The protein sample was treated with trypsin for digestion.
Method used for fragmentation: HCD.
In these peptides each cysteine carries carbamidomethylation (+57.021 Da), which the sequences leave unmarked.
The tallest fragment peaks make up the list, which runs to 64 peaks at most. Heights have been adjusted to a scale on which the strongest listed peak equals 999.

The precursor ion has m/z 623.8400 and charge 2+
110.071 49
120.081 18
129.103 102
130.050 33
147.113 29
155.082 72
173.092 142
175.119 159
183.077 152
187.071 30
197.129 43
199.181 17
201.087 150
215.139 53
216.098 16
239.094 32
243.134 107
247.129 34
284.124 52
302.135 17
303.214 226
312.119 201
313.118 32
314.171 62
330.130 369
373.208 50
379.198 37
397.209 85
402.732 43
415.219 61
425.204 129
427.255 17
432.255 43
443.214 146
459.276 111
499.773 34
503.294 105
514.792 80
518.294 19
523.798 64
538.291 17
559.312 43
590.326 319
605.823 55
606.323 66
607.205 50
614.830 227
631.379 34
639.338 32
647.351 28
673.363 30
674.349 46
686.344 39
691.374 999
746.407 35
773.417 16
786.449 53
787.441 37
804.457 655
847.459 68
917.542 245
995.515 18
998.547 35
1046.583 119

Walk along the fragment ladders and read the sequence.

The precursor has m/z 623.8400 and charge 2+, which gives a neutral mass of 1245.665 Da.

The y series goes from the C-terminus, and its starting value is water plus a proton (19.018):
y1 175.119: +156.101 = R
y2 303.214: +128.095 = K
y3 432.255: +129.041 = E
y4 503.294: +71.039 = A
y5 590.326: +87.032 = S
y6 691.374: +101.048 = T
y7 804.457: +113.083 = L/I
y8 917.542: +113.085 = L/I
y9 1046.583: +129.041 = E
From: last y ion; to: whole peptide (MH+); difference: 200.09 = tentatively A + E, order unknown

b ladder, starting at 1.007 for a proton, read from the N-terminus:
b2 201.087: +200.080 = tentatively A + E, order unknown
b3 330.130: +129.043 = E
b4 443.214: +113.084 = L/I

From these steps alone: (200.080 Da)ELLTSAEKR. Read L as L or I.

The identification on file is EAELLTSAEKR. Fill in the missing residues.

200.080: EA, 200.080 by calculation
Calculated mass 1245.656 Da; observed 1245.665 Da.

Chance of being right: 0.99
Interpreted peaks: y6 = 691.374, y7 = 804.457, b3 = 330.130, y5 = 590.326, y8 = 917.542, prec-H2O++ = 614.830, y2 = 303.214, b3-H2O = 312.119, y1 = 175.119, b2-H2O = 183.077, b2 = 201.087, b4 = 443.214, a2 = 173.092, b4-H2O = 425.204, y9 = 1046.583, y8++ = 459.276, internal EL = 243.134, y4 = 503.294, y9-H2O++ = 514.792, y9++ = 523.798, internal AEL = 314.171, a4 = 415.219, internal LT = 215.139, y7-H2O = 786.449, internal LTSA = 373.208, y6-NH3 = 674.349, y7++ = 402.732, y3 = 432.255, y10++ = 559.312, internal LT-H2O = 197.129, b6-H2O = 639.338, y6-H2O = 673.363, a3 = 302.135, internal AELL = 427.255, b5-H2O = 538.291